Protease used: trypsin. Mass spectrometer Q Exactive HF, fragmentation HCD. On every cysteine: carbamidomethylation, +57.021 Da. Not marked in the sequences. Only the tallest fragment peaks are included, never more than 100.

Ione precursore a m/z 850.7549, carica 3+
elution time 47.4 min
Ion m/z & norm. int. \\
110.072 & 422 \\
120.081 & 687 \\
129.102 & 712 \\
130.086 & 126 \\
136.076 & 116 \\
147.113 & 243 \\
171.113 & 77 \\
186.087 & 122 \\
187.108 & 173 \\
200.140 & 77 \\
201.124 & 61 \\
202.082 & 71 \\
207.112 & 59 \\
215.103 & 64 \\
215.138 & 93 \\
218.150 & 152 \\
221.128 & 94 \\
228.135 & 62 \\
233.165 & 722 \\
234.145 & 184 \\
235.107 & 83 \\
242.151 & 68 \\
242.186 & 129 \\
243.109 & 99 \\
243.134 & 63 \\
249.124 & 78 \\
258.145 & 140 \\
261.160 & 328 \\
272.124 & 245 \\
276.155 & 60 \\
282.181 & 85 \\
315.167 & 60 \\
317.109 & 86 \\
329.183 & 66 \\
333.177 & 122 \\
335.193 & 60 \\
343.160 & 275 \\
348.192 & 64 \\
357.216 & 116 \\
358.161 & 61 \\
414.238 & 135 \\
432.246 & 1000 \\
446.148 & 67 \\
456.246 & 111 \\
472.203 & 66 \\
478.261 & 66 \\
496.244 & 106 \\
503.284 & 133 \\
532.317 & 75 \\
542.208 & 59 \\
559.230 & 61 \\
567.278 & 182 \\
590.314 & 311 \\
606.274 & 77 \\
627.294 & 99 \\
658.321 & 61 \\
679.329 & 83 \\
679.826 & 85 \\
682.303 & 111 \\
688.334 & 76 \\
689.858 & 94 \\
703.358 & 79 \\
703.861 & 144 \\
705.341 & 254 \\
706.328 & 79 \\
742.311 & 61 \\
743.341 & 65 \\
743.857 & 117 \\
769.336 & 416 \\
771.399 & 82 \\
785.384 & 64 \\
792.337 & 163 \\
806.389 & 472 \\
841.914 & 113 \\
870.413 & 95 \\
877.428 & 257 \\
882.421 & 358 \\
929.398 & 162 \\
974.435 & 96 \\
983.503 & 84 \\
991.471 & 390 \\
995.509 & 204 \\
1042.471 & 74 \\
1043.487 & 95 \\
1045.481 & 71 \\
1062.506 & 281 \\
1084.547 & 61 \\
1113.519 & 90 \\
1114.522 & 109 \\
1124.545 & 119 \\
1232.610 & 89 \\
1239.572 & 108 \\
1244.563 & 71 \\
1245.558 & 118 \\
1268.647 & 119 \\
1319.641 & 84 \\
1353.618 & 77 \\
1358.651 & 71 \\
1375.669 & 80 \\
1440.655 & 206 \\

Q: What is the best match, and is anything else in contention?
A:
  LKDPMGNNITFSGLANATDSAPTSK, 0.99

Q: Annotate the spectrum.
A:
ion	m/z
F immonium	120.081
y1-H2O	129.102
y1-NH3	130.086
y1	147.113
y2	234.145
internal GLA	242.151
b2	242.186
internal SGL	258.145
internal NIT	329.183
y3	335.193
b3	357.216
y4-H2O	414.238
y4	432.246
y10^2	496.244
y5	503.284
y6	590.314
internal PMGNNI	627.294
b13-H2O^2	679.329
b13-NH3^2	679.826
b13^2	688.334
y7	705.341
b15-H2O^2	771.399
y8	806.389
b8	870.413
y9	877.428
y10-NH3	974.435
b9	983.503
y10	991.471
y11-NH3	1045.481
y11	1062.506
b10	1084.547
y13	1232.610
y14	1319.641
b13-NH3	1358.651
b13	1375.669